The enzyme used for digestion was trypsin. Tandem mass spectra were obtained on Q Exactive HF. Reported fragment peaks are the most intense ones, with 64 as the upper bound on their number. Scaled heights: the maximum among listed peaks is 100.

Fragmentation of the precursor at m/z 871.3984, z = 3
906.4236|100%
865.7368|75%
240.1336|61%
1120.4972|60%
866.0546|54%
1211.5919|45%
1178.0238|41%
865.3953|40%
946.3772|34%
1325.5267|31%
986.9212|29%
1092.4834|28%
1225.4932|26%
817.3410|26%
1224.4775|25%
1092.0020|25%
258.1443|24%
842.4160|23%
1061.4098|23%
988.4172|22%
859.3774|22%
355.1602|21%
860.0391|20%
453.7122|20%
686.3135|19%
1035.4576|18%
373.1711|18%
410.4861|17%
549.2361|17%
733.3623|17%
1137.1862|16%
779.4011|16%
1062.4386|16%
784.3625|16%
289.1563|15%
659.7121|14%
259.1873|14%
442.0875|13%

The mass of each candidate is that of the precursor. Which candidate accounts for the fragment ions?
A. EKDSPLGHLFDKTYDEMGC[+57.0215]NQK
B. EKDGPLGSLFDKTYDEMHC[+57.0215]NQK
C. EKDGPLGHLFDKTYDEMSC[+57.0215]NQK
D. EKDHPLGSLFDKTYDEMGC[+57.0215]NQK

B; EKDGPLGSLFDKTYDEMHC[+57.0215]NQK.

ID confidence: 99%
Assignments: 240.13: b2-H2O | 258.14: b2 | 355.16: b3-H2O | 373.17: b3 | 549.24: y4 | 686.31: y5 | 817.34: y6 | 865.40: parent-H2O(3+) | 865.74: parent-NH3(3+) | 946.38: y7 | 986.92: y16(2+) | 1061.41: y8 | 1092.00: y18(2+) | 1120.50: y19(2+) | 1178.02: y20(2+) | 1224.48: y9 | 1325.53: y10